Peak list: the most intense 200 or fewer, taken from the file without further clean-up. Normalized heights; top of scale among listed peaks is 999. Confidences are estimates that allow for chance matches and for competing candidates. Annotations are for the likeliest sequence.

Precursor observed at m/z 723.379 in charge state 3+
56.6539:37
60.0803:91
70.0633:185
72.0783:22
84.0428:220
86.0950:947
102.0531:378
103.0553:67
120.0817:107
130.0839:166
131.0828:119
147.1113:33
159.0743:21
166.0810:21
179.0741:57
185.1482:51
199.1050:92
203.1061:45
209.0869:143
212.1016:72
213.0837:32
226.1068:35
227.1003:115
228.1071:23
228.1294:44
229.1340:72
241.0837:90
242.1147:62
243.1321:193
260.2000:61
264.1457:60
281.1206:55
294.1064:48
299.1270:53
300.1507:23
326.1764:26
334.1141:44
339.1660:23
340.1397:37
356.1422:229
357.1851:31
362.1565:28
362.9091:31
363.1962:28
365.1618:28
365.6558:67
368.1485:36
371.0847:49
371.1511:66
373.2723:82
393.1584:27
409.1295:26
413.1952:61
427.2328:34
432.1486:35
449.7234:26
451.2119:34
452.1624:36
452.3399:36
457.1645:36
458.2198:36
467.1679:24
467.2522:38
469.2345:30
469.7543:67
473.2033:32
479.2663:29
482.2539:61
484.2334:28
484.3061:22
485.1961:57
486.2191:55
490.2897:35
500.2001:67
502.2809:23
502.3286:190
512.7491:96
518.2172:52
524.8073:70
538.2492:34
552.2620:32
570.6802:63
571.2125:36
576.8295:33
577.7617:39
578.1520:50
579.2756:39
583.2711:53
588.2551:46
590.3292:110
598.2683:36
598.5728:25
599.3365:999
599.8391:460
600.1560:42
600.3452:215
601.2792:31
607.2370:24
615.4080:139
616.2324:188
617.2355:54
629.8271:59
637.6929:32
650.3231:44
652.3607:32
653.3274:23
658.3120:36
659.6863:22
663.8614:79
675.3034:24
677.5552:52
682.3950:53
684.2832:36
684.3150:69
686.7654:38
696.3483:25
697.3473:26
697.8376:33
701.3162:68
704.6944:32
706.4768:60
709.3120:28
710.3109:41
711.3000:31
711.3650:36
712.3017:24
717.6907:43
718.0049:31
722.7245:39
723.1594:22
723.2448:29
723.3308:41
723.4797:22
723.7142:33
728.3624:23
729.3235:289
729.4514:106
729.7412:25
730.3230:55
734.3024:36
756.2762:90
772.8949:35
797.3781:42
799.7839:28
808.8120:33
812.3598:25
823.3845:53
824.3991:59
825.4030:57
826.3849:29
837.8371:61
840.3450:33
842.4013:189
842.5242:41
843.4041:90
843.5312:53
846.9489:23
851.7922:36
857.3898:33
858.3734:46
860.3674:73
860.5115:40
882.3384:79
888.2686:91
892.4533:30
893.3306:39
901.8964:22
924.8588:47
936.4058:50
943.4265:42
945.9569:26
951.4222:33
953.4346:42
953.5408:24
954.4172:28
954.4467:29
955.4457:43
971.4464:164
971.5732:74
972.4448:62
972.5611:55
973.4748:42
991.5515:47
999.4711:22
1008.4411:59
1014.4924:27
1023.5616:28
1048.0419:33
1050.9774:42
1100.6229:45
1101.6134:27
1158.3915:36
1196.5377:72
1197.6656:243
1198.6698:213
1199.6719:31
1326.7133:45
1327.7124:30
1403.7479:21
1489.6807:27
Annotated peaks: 147.1113 is y1, 260.2000 is y2, 373.2723 is y3, 502.3286 is y4, 615.4080 is y5, 729.4514 is y6, 842.5242 is y7, 971.5732 is y8, 1100.6229 is y9, 1197.6656 is y10, 599.3365 is y10++, 1326.7133 is y11, 663.8614 is y11++, 212.1016 is b2, 485.1961 is b5, 616.2324 is b6, 729.3235 is b7, 842.4013 is b8, 971.4464 is b9, 130.0839 is y1-NH3, 484.3061 is y4-H2O, 590.3292 is y10-H2O++, 281.1206 is b3-H2O, 711.3000 is b7-H2O, 824.3991 is b8-H2O, 953.4346 is b9-H2O, 954.4172 is b9-NH3, 717.6907 is precursor-NH3+++, 131.0828 is internal SA-CO, 159.0743 is internal SA, 199.1050 is internal EP-CO, 227.1003 is internal EP, 243.1321 is internal LE, 356.1422 is internal EPE, 486.2191 is internal EELN, 583.2711 is internal PEELN, 70.0633 is imm. P, 84.0428 is imm. E-H2O, 86.0950 is imm. L/I, 102.0531 is imm. E, 103.0553 is imm. E M+1, 599.8391 is y10++ M+1, 600.3452 is y10++ M+2, 617.2355 is b6 M+1, 712.3017 is b7-H2O M+1, 730.3230 is b7 M+1, 825.4030 is b8-H2O M+1, 843.4041 is b8 M+1, 972.4448 is b9 M+1, 1198.6698 is y10 M+1, 1199.6719 is y10 M+2, 1327.7124 is y11 M+1
Leading candidate: NPSADMLLEPEELNLELIK
Estimated probability: 99%
Modified residues: none | Elemental formula: C95H158N22O33S | Calculated mass: 2167.1082 Da | Neutral mass: 2167.115 Da | Stretches of unproven order: N1-P2, S3-D5

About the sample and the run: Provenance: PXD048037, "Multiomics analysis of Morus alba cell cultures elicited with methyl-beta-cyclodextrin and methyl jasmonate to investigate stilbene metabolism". The sample under study is from Morus alba. Recorded for this sample: material: suspension culture cells; extract: total protein, phenol extraction, tryptic digest. The proteins were cleaved with trypsin. The measurements used 6550 iFunnel Q-TOF LC/MS as the mass spectrometer and CID for fragmentation.